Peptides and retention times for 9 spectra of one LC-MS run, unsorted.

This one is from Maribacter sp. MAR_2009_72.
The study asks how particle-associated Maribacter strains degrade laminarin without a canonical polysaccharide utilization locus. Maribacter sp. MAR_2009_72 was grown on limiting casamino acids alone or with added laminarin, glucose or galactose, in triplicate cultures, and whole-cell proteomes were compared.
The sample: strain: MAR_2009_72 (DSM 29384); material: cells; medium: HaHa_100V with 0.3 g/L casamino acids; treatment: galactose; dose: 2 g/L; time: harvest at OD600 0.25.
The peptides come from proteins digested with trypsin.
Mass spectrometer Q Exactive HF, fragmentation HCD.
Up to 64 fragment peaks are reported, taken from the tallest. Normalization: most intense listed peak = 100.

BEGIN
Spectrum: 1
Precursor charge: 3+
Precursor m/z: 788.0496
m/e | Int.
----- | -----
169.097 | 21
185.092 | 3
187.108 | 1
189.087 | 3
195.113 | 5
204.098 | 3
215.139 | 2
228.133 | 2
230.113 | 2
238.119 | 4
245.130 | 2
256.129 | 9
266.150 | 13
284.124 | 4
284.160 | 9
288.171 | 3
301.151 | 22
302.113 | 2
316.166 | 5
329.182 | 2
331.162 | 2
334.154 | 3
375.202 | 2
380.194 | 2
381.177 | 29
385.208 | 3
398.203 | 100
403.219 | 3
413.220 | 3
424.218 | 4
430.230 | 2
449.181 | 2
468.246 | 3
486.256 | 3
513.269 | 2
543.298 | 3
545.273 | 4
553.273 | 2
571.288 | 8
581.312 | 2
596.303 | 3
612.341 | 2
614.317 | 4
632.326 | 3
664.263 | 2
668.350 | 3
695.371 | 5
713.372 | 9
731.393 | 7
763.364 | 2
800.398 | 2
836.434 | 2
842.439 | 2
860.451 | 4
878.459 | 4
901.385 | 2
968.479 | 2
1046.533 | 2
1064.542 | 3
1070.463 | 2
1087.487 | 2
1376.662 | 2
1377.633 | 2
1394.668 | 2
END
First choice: TSLTTQVFWDTNPASPAFPPAN
Conf.: 99%
Assigned peaks:
169.097 internal-PA
185.092 internal-SP
189.087 b2
195.113 internal-PP
204.098 y2
215.139 internal-LT
228.133 internal-QV
230.113 internal-TQ
238.119 internal-PAS-H2O
245.130 internal-FP
256.129 internal-PAS
266.150 internal-PPA
284.124 y3-NH3
284.160 b3-H2O
301.151 y3
302.113 internal-WD
316.166 internal-PAF
329.182 internal-TQV
331.162 internal-TTQ
334.154 internal-FW
375.202 internal-QVF
380.194 y4-H2O
381.177 y4-NH3
385.208 b4-H2O
398.203 y4
403.219 b4
413.220 internal-PAFP
424.218 internal-PASPA
430.230 internal-TTQV
449.181 internal-FWD
486.256 b5-H2O
545.273 y5
571.288 internal-PASPAF
581.312 internal-PAFPPA
614.317 b6-H2O
632.326 b6
731.393 b7
800.398 y8
860.451 b8-H2O
878.459 b8
968.479 y10
1046.533 b9-H2O
1064.542 b9
1376.662 b12-H2O
1377.633 b12-NH3
1394.668 b12
Eluted at 76.6 min

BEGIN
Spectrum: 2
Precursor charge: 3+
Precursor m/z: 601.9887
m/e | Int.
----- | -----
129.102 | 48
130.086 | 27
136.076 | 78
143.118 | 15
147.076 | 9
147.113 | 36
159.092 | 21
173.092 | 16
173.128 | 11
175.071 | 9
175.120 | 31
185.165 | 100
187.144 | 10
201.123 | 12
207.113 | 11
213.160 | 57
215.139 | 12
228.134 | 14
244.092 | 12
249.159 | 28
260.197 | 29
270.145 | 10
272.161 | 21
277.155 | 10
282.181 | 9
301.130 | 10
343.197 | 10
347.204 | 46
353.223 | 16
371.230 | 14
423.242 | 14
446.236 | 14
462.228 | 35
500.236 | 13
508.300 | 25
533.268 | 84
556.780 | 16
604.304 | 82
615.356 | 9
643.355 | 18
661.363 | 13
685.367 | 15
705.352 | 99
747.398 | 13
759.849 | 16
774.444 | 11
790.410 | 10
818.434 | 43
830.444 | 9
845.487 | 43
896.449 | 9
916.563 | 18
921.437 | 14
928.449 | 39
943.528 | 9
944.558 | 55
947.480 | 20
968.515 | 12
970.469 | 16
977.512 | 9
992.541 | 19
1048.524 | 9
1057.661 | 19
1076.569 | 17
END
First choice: VLSAIANSTELTAADATR
Conf.: 99%
Assigned peaks:
173.092 internal-TA
173.128 internal-LS-CO
175.120 y1
185.165 a2
187.144 internal-LT-CO
201.123 internal-LS
213.160 b2
215.139 internal-LT
272.161 internal-LSA
282.181 b3-H2O
343.197 internal-SAIA
347.204 y3
371.230 b4
462.228 y4
533.268 y5
604.304 y6
705.352 y7
818.434 y8
947.480 y9
1048.524 y10
Eluted at 49.7 min

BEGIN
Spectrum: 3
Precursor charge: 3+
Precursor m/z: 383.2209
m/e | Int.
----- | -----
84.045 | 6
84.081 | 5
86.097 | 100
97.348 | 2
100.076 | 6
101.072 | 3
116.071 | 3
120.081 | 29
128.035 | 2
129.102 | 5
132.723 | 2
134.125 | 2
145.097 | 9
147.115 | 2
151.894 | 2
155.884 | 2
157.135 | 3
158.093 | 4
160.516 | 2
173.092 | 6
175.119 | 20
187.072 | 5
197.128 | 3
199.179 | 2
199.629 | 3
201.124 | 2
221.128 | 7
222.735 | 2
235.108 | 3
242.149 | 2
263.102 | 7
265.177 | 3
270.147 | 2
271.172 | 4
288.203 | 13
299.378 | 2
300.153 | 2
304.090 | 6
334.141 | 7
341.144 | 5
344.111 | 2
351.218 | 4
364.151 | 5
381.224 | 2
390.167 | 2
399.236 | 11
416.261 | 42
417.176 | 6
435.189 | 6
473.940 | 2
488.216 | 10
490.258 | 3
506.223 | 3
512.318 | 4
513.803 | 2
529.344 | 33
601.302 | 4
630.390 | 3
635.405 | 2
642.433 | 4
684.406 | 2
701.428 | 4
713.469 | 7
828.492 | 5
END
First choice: ATFDALLQLR
Conf.: 99%
Assigned peaks:
84.045 Imm-Q-NH3
86.097 Imm-L/I
101.072 Imm-Q
120.081 Imm-F
145.097 a2
158.093 y1-NH3
173.092 b2
175.119 y1
187.072 internal-DA
235.108 internal-FD-CO
242.149 internal-LQ
263.102 internal-FD
265.177 y4^2
271.172 y2-NH3
288.203 y2
300.153 internal-DAL
334.141 internal-FDA
364.151 internal-TFD
399.236 y3-NH3
416.261 y3
417.176 b4-H2O
435.189 b4
488.216 b5-H2O
506.223 b5
512.318 y4-NH3
529.344 y4
601.302 b6-H2O
642.433 y5
713.469 y6
828.492 y7
Eluted at 66.6 min

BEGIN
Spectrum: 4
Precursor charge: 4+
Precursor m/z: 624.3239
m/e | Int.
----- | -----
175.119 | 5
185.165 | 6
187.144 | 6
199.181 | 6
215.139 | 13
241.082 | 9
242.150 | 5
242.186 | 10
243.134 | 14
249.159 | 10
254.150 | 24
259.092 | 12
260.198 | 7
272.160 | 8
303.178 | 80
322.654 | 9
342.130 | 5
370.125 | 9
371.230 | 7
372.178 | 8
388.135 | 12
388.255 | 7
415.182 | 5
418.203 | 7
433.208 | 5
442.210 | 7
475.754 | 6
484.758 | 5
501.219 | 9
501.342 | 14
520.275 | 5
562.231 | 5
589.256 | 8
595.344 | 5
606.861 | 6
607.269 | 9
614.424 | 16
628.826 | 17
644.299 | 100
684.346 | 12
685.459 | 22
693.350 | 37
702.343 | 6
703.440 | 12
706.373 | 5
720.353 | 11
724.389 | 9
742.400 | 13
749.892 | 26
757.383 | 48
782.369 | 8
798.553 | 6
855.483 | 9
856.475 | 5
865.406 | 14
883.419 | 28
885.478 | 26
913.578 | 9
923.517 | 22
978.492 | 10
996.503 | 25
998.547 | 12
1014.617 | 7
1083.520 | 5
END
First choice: IYKDFDTLIEEELKLPEDQR
Conf.: 99%
Assigned peaks:
175.119 y1
187.144 internal-TL-CO
215.139 internal-TL
241.082 internal-EE-H2O
242.186 internal-LK
243.134 internal-IE
249.159 a2
259.092 internal-EE
303.178 y2
322.654 y5^2
342.130 internal-PED
370.125 internal-EEE-H2O
371.230 internal-ELK
372.178 internal-IEE
388.135 internal-EEE
418.203 y3
433.208 b7-H2O^2
442.210 b7^2
501.219 internal-IEEE
520.275 b4
628.826 y10^2
644.299 y5
684.346 b11^2
693.350 y11^2
749.892 y12^2
757.383 y6
782.369 b6
865.406 b7-H2O
883.419 b7
885.478 y7
978.492 b8-H2O
996.503 b8
Eluted at 73.9 min

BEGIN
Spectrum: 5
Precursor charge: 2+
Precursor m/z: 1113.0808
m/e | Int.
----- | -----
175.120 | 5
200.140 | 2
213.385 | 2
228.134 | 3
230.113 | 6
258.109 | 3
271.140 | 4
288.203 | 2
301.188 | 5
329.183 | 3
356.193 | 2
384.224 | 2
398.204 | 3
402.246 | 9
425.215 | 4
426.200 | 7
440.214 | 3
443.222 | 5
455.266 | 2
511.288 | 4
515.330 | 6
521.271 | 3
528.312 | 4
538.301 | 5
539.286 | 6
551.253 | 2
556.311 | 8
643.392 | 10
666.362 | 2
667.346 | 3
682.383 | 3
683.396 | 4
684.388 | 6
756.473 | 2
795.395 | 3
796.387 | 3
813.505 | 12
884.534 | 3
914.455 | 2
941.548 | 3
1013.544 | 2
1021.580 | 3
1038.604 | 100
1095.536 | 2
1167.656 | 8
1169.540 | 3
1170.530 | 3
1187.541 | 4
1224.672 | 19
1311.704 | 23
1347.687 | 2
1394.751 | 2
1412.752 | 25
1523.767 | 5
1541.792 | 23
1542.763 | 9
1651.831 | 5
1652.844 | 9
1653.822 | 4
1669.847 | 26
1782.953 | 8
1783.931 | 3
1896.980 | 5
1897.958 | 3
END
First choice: TAGVNIQETSGEPGAGIQINIR
Conf.: 99%
Assigned peaks:
175.120 y1
200.140 internal-NI-CO
228.134 internal-NI
230.113 b3
258.109 internal-QE
271.140 internal-GVN
288.203 y2
301.188 a4
329.183 b4
356.193 internal-NIQ
384.224 internal-GVNI
402.246 y3
425.215 b5-H2O
426.200 b5-NH3
443.222 b5
515.330 y4
528.312 a6
538.301 b6-H2O
539.286 b6-NH3
556.311 b6
643.392 y5
666.362 b7-H2O
667.346 b7-NH3
756.473 y6
795.395 b8-H2O
796.387 b8-NH3
813.505 y7
884.534 y8
914.455 b9
941.548 y9
1021.580 y10-NH3
1038.604 y10
1167.656 y11
1169.540 b12-H2O
1170.530 b12-NH3
1187.541 b12
1224.672 y12
1311.704 y13
1394.751 y14-H2O
1412.752 y14
1523.767 y15-H2O
1541.792 y15
1651.831 y16-H2O
1652.844 y16-NH3
1669.847 y16
1782.953 y17
1896.980 y18
Eluted at 57.0 min

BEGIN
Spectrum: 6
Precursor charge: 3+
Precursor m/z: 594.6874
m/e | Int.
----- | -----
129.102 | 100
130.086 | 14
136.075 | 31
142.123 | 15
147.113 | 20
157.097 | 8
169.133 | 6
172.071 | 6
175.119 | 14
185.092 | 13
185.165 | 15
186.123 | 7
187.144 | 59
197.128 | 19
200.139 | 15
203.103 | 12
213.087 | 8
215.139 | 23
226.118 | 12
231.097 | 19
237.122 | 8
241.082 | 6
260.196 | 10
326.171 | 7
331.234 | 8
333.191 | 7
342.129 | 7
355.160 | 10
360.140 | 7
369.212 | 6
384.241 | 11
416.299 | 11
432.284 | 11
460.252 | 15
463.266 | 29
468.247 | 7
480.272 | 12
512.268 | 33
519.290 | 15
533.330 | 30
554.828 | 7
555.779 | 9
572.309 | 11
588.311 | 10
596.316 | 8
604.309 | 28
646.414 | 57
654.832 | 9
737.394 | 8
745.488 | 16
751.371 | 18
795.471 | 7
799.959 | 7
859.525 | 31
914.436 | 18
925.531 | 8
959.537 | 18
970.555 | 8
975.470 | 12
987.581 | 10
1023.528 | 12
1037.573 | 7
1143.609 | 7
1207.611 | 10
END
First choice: AKKPQELQNVLTTALK
Conf.: 99%
Assigned peaks:
129.102 y1-H2O
130.086 y1-NH3
147.113 y1
200.139 b2
260.196 y2
331.234 y3
355.160 internal-PQE
432.284 y4
468.247 internal-PQEL
519.290 b9^2
533.330 y5
646.414 y6
745.488 y7
795.471 b7
859.525 y8
970.555 y9-NH3
987.581 y9
1037.573 b9
Looks chimeric with: NTKGPVASIYYQGLDR, charge 3, m/z 594.64; its peaks: y1 175.119, y4 460.252, y5 588.311, y6 751.371, y7 914.436
Eluted at 41.1 min

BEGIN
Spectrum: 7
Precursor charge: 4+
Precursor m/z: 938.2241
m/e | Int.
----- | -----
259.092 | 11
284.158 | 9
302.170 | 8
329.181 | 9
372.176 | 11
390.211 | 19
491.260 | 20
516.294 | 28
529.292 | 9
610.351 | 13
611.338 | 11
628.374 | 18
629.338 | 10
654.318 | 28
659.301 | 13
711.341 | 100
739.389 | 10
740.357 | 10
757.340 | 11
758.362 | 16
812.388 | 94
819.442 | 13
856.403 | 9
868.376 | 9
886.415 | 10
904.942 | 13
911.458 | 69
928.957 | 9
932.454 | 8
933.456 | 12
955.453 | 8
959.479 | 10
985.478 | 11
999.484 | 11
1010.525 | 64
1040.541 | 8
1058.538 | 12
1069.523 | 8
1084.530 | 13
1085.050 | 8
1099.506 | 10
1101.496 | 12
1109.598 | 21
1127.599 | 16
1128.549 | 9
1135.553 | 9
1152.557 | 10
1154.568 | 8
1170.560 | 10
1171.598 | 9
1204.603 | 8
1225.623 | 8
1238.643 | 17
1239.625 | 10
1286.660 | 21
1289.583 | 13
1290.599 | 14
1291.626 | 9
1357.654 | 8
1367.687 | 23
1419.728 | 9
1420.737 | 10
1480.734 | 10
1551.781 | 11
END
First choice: TVTLNVGASNTLDVQLEEDAQALEEVVVTGYTSQR
Conf.: 99%
Assigned peaks:
259.092 internal-EE
284.158 b3-H2O
302.170 b3
329.181 internal-TLN
372.176 internal-LEE
390.211 y3
491.260 y4
529.292 b5
610.351 b6-H2O
611.338 b6-NH3
628.374 b6
654.318 y5
711.341 y6
739.389 b8-NH3
812.388 y7
911.458 y8
933.456 y17^2
1010.525 y9
1040.541 b11-H2O
1058.538 b11
1109.598 y10
1238.643 y11
1286.660 b13
1367.687 y12
1551.781 y14
Eluted at 84.2 min

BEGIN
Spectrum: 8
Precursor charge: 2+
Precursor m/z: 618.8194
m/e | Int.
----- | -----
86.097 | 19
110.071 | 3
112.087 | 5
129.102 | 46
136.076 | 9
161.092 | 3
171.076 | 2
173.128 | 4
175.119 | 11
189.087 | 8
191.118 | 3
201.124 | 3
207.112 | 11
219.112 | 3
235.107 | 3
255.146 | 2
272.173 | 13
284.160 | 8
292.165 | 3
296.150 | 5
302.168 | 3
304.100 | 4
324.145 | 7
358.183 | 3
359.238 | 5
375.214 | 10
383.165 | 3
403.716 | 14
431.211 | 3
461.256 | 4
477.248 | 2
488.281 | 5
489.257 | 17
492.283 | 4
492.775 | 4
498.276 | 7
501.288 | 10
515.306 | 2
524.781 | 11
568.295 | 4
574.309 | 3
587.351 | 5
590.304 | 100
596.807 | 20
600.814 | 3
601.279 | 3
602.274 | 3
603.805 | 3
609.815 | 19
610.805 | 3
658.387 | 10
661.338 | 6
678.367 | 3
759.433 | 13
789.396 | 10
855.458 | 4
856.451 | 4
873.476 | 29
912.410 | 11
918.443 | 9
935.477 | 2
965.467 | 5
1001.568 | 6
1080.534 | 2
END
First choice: TSLEQYSRPR
Conf.: 99%
Assigned peaks:
86.097 Imm-L/I
112.087 Imm-R-NH3
136.076 Imm-Y
161.092 a2
171.076 b2-H2O
175.119 y1
189.087 b2
255.146 y2-NH3
272.173 y2
284.160 b3-H2O
302.168 b3
403.716 y6^2
431.211 b4
498.276 y4-NH3
515.306 y4
524.781 y8^2
568.295 y9^2
609.815 p-H2O^2
661.338 y5-NH3
678.367 y5
789.396 y6-NH3
918.443 y7-NH3
935.477 y7
965.467 b8
Eluted at 23.5 min

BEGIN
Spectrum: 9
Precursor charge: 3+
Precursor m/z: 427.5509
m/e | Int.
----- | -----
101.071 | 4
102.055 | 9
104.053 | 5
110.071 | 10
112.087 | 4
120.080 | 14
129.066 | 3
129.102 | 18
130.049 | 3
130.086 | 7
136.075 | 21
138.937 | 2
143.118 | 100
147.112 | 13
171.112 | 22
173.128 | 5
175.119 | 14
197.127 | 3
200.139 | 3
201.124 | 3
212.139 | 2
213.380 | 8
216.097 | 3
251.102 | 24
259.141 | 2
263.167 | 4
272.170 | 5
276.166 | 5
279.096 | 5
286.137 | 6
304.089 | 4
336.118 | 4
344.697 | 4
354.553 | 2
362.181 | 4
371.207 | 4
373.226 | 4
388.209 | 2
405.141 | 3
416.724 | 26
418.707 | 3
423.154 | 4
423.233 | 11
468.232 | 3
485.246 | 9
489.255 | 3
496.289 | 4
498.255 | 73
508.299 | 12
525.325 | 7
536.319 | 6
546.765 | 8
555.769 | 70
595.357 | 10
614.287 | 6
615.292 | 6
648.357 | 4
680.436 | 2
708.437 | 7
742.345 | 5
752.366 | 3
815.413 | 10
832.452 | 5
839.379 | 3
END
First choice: GIDYGSYPRPR
Conf.: 99%
Assigned peaks:
112.087 Imm-R-NH3
136.075 Imm-Y
143.118 a2
171.112 b2
175.119 y1
251.102 internal-SY
263.167 y4^2
272.170 y2
279.096 internal-DY
286.137 b3
336.118 internal-DYG
344.697 y5^2
388.209 y6^2
416.724 y7^2
423.154 internal-DYGS
489.255 y8-H2O^2
498.255 y8^2
508.299 y4-NH3
525.325 y4
546.765 y9-H2O^2
555.769 y9^2
815.413 y7-NH3
832.452 y7
Eluted at 33.1 min